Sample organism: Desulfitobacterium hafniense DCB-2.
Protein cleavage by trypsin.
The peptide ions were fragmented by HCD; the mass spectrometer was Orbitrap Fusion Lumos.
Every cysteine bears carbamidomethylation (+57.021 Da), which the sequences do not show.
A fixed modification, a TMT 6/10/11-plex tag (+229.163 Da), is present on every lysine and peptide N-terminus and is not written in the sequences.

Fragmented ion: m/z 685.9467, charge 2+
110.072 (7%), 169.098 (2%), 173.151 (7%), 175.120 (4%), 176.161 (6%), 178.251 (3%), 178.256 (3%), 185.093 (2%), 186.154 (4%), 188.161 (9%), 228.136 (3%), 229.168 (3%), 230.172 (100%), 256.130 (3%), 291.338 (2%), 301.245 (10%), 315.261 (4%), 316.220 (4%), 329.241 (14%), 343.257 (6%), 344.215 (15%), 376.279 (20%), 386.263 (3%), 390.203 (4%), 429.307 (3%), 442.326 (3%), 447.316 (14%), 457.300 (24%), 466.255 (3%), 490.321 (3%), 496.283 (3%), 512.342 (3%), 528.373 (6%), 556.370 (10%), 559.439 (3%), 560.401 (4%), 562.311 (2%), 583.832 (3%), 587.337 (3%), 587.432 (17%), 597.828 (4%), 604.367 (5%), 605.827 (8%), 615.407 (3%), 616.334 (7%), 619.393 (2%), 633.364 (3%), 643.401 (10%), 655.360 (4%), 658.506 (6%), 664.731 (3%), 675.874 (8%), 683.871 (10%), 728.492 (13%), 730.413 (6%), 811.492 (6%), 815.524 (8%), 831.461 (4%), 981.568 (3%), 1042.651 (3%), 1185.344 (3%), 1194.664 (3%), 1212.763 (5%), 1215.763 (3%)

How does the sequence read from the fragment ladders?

At charge 2+, a precursor m/z of 685.9467 gives a neutral mass of 1369.879 Da.

Start at 19.018 (water plus a proton) and follow the y series from the C-terminus:
y1 376.279: +357.261 = K(+229.16)
y2 447.316: +71.037 = A
y3 560.401: +113.085 = L/I
y5 728.492: +168.091 = a gap that fits A + P (order open)
y6 815.524: +87.032 = S
y8 1042.651: +227.127 = a gap that fits A + R, or L/I + N, or Q + V (order open)
From the final y ion to the whole peptide (MH+): 328.24 = V with the terminal +229.16

b-ion series, N-terminus onward, starting at 1.007 (a proton):
b1 329.241: +328.234 = V with the terminal +229.16
b2 457.300: +128.059 = Q
b3 556.370: +99.070 = V
b4 643.401: +87.031 = S
b6 811.492: +168.091 = a gap that fits A + P (order open)
Last b -> MH+ - H2O (whole peptide): 541.38 = a gap that this step does not resolve

The steps fix VQVS<168.091>LAK, where a mass stands for residues that they leave open. Mass does not tell L from I, so L stands for either.

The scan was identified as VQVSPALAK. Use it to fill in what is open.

168.091: PA, 168.090 by calculation
Calculated mass 1369.870 Da; observed 1369.879 Da.

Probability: 0.99
Fragment annotation: 376.279 [y1]; 447.316 [y2]; 560.401 [y3]; 316.220 [y4 2+]; 728.492 [y5]; 815.524 [y6]; 1042.651 [y8]; 329.241 [b1]; 457.300 [b2]; 556.370 [b3]; 643.401 [b4]; 811.492 [b6]; 301.245 [a1]; 429.307 [a2]; 528.373 [a3]; 615.407 [a4]; 256.130 [internal SPA]; 230.172 [whole tag]